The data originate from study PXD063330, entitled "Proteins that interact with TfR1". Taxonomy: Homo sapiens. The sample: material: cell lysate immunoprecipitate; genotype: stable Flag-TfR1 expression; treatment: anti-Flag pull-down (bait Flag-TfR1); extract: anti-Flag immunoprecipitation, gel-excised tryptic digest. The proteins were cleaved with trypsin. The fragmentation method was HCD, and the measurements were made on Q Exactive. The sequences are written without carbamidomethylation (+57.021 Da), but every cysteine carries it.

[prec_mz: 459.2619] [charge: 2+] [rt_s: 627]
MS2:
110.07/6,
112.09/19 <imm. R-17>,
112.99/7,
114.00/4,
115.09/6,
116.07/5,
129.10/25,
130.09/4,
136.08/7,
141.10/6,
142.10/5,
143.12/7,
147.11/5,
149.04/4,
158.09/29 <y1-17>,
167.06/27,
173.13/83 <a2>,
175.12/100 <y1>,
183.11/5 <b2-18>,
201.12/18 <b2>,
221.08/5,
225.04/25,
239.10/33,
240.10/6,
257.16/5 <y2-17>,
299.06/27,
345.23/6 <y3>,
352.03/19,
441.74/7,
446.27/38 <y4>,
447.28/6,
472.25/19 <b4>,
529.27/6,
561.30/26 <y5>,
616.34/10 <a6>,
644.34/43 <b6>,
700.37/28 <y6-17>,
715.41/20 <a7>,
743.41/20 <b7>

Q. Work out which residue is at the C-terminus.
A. R, arginine.

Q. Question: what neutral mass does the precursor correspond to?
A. 916.509 Da, found by subtracting 1.00728 from the m/z and multiplying the difference by 2.

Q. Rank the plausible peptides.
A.
- SLRDTAVR, secure, 99%